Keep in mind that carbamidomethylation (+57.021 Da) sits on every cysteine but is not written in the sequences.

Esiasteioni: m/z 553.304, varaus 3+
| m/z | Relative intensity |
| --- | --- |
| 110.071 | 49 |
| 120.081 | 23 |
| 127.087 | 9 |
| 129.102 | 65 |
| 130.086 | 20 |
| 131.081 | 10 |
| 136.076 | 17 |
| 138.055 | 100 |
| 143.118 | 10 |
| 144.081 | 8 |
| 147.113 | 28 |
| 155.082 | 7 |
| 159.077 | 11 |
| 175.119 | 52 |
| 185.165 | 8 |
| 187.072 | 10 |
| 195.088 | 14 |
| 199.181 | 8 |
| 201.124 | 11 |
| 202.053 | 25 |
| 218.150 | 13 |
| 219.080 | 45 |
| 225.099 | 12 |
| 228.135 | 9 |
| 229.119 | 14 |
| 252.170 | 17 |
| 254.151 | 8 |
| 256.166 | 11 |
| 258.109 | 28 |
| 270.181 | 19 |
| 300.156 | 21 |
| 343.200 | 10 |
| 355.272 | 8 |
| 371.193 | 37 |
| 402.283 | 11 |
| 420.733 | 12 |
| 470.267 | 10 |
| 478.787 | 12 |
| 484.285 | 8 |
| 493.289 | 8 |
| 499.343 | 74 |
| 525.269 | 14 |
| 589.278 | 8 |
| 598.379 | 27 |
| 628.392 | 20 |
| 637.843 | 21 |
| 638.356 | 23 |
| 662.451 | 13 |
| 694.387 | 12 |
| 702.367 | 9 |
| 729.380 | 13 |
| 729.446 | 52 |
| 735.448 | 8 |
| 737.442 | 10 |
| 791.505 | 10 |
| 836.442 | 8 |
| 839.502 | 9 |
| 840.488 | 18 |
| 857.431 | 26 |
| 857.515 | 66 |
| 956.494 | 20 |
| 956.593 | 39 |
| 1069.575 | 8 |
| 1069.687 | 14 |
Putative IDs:
* AM(+15.99)LDAALVQTEPVKR | 0.90
Modifications: oxidation on M2
Formula: C71H124N20O23S
Intensity explained: 13%
Cleavages seen: 3 of 14
From protein: Pleckstrin homology domain-containing family A member 5 (PLEKHA5, Q9HAU0)
Residues: 262-276
Species: Homo sapiens
Measured neutral mass: 1656.890 Da
Explained peaks: y1 = 175.12 | y3 = 402.28 | b2 = 219.08 | y7-NH3²⁺ = 420.73 | y8-NH3²⁺ = 470.27 | b2-CH4SO = 155.08 | b6-CH4SO = 525.27 | b7-CH4SO = 638.36

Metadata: The sample material stems from Homo sapiens. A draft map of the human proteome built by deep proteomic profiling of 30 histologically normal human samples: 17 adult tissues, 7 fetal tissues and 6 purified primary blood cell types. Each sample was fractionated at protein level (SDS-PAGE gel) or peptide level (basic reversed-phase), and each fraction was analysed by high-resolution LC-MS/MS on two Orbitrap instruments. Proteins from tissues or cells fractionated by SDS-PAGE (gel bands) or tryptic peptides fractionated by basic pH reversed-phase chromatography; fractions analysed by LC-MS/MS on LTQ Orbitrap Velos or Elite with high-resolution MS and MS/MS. Sample conditions: clinical group: histologically normal; time: adult; material: frontal cortex; extract: basic reversed-phase peptide fractionation; method: basic reversed-phase fractionation, LTQ Orbitrap Elite; fraction: 16. The digestion used trypsin. MS2 fragmentation method: HCD.